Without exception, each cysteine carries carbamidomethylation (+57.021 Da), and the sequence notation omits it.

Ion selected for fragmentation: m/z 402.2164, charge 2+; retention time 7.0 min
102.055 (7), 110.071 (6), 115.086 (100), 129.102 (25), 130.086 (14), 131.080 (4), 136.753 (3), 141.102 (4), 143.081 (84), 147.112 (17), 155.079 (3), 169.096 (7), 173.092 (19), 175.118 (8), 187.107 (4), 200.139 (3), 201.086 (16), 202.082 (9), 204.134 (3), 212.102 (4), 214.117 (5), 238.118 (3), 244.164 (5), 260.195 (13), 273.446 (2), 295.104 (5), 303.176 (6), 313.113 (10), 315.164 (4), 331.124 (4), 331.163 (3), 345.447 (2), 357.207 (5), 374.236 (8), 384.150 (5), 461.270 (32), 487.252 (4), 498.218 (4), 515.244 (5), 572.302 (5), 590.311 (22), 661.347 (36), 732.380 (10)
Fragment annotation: 115.09 a2, 143.08 b2, 661.35 y6, 461.27 y4, 129.10 y1-18, 590.31 y5, 173.09 AE-28 internal, 147.11 y1, 201.09 AE internal, 130.09 y1-17, 260.20 y2, 313.11 ESN-18 internal, 732.38 y7, 202.08 SN internal, 374.24 y3, 102.06 Imm-E, 357.21 y3-17, 572.30 y5-18, 214.12 b3, 331.12 ESN internal, 315.16 SNL internal
Proposed peptide: AAAESNLK
P(correct): 99%
Elemental formula: C33H58N10O13
Monoisotopic mass: 802.4185 Da
Precursor mass error: -0.3 ppm
Bonds covered: 7 of 7
Source protein: Aldehyde dehydrogenase (NAD(P)(+)) (DASC09_052760, A0AAV5QTT3)
Residues: 281-288
Precursor neutral mass: 802.418 Da
Residues the ladder does not order: none

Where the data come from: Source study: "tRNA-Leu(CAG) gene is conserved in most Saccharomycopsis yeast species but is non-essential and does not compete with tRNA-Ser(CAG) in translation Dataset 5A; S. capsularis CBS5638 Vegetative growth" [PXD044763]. This one is from Saccharomycopsis capsularis. The sample: strain: CBS5638; material: cells; time: 3 days (vegetative growth); medium: YPD agar. Proteins were subjected to digestion with trypsin. Setup: Q Exactive, HCD.